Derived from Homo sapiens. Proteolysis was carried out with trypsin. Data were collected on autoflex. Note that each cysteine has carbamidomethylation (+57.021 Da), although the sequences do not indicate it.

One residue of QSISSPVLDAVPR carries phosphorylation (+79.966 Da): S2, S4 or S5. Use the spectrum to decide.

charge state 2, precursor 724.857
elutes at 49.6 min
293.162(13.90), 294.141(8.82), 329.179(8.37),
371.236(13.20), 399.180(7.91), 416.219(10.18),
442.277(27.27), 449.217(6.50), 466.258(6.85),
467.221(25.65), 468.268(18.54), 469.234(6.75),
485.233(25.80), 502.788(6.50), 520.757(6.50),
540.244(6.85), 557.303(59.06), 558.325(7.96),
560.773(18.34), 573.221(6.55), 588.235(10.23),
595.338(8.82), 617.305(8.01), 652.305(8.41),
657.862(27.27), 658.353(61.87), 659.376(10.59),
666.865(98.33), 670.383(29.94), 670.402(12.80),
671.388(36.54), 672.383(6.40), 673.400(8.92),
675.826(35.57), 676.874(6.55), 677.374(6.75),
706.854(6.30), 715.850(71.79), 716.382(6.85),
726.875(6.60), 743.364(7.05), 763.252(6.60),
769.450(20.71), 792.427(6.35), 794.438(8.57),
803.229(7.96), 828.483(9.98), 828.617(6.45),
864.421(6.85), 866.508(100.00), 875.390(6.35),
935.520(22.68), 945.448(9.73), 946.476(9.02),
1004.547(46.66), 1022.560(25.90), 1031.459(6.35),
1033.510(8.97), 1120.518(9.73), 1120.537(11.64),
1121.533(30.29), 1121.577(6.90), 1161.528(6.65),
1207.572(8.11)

Site = S5; peptide = QSISS(+79.97)PVLDAVPR. The site that agrees with b4 at 416.219 and y9 at 1033.510 is S5 and not S4. Modification at S5 explains b4 at 416.219, y10++ at 560.773 and y10 at 1120.537; modification at S2 does not.

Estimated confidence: 99%
Assigned peaks: 371.236 (y3), 442.277 (y4), 557.303 (y5), 670.383 (y6), 769.450 (y7), 866.508 (y8), 1033.510 (y9), 1120.537 (y10), 560.773 (y10++), 617.305 (y11++), 329.179 (b3), 416.219 (b4), 935.520 (y9-H3PO4), 468.268 (y9-H3PO4++), 1022.560 (y10-H3PO4), 652.305 (y12-NH3++), 399.180 (b4-NH3), 485.233 (b5-H3PO4), 794.438 (b8-H3PO4), 875.390 (b8-NH3), 715.850 (precursor-H2O++)